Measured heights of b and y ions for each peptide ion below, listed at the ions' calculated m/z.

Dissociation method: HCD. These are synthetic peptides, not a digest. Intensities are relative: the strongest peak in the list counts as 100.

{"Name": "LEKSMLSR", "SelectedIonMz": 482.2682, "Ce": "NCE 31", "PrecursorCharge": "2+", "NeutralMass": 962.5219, "m_z": [593.3076, 721.4025, 361.2049, 175.1190, 850.4451, 506.2755, 375.2350, 243.1339, 425.7262, 262.1510], "rel_int": [100, 75, 33, 31, 24, 20, 19, 16, 7, 4], "annotation": ["y5", "y6", "y6++", "y1", "y7", "y4", "y3", "b2", "y7++", "y2"]}

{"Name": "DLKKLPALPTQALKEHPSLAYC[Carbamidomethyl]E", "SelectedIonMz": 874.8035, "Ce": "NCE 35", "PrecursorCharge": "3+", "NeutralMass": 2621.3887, "m_z": [308.0911, 598.3923, 879.5662, 485.3082, 839.3604, 471.1544, 872.4222, 148.0604, 1013.0092, 766.4822, 357.2133, 229.1183, 892.5251, 638.8848, 1233.5569, 603.3663, 976.4193, 1346.6409, 488.8131, 440.2867, 1069.5511, 1076.6281, 383.7447, 539.3370, 1417.6780, 542.1915, 655.2756, 773.3719, 1133.5986, 695.4450, 617.2820], "rel_int": [100, 74, 26, 25, 20, 19, 12, 11, 10, 9, 9, 9, 8, 5, 5, 5, 5, 4, 4, 4, 4, 4, 3, 3, 2, 2, 2, 2, 2, 2, 2], "annotation": ["y2", "b5", "b8", "b4", "y7", "y3", "y15++", "y1", "y18++", "b7", "b3", "b2", "b16++", "b12++", "y10", "b11++", "y8", "y11", "b9++", "b8++", "y19++", "b20++", "b7++", "b10++", "y12", "y4", "y5", "y13++", "y20++", "b6", "y10++"]}

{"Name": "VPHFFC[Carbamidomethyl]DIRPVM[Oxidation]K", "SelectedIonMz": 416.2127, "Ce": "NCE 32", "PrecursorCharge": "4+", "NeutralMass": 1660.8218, "m_z": [380.2309, 489.2408, 664.8281, 591.2939, 147.1128, 521.5917, 733.3576, 517.7597, 586.7871, 490.2694, 635.3135, 1034.5122, 294.1482, 759.4545, 334.1874, 874.4815, 646.3705, 437.7444, 1181.5806, 197.1284, 481.2558, 1328.6489, 323.6889, 314.6657, 393.2166], "rel_int": [100, 38, 36, 22, 19, 17, 14, 14, 13, 13, 12, 12, 11, 9, 8, 7, 6, 5, 5, 5, 4, 2, 2, 1, 1], "annotation": ["y6++", "y11+++", "y10++", "y9++", "y1", "y12+++", "y11++", "y8++", "b9++", "y4", "b10++", "y8", "y2", "y6", "b3", "y7", "y5", "y7++", "y9", "b2", "b4", "y10", "y5++", "b5++", "y3"]}

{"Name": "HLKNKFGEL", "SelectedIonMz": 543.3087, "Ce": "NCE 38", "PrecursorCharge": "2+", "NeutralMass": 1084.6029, "m_z": [251.1503, 835.4672, 948.5513, 593.3293, 132.1019, 707.3723, 477.7614, 384.7294, 493.2881, 413.2401, 311.1952, 621.3831], "rel_int": [100, 51, 19, 18, 18, 14, 13, 9, 8, 7, 7, 5], "annotation": ["b2", "y7", "y8", "y5", "y1", "y6", "b8++", "b6++", "b4", "b7++", "b5++", "b5"]}

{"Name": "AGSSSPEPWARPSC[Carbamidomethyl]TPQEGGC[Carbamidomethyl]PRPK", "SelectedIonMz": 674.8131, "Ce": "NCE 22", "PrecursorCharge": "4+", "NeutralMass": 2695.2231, "m_z": [769.6968, 798.7075, 390.1619, 694.3317, 827.7181, 216.0979, 856.7288, 129.0659, 303.1299, 875.7360, 1040.9938, 563.2771, 737.3458, 612.2938, 386.2001, 563.7675, 771.3930, 497.3195, 616.2573, 786.3490, 785.8587, 900.4356, 714.3716, 576.2753, 899.4278, 244.1656, 613.8010, 450.7214, 1125.5470, 599.9543, 249.1634, 524.2415, 655.8098, 487.2147, 357.6894, 329.1787, 147.1128], "rel_int": [100, 27, 18, 16, 16, 13, 8, 8, 4, 4, 4, 3, 3, 2, 2, 2, 2, 2, 1, 1, 1, 1, 1, 1, 1, 1, 1, 1, 1, 1, 1, 1, 1, 1, 1, 1, 1], "annotation": ["y20+++", "y21+++", "b5", "y18+++", "y22+++", "b3", "y23+++", "b2", "b4", "y24+++", "y18++", "y10++", "y19+++", "b12++", "y7++", "b11++", "y7", "y4", "b7", "b15++", "y14++", "y8", "y6", "y15+++", "y16++", "y2", "y11++", "y8++", "y10", "y16+++", "y4++", "y14+++", "b13++", "b6", "y6++", "y5++", "y1"]}

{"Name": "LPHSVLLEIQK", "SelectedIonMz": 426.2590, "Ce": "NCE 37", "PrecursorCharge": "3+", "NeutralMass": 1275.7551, "m_z": [517.2980, 534.3035, 388.2554, 275.1714, 630.3821, 147.1128, 647.3875, 348.2030, 435.2350, 743.4662, 929.5666, 533.8164, 211.1441, 842.5346, 760.4716, 889.5142, 218.1212, 582.3428], "rel_int": [100, 90, 70, 69, 58, 57, 42, 40, 40, 12, 10, 9, 8, 5, 4, 3, 3, 2], "annotation": ["y4", "b5", "y3", "y2", "y5", "y1", "b6", "b3", "b4", "y6", "y8", "y9++", "b2", "y7", "b7", "b8", "b4++", "y10++"]}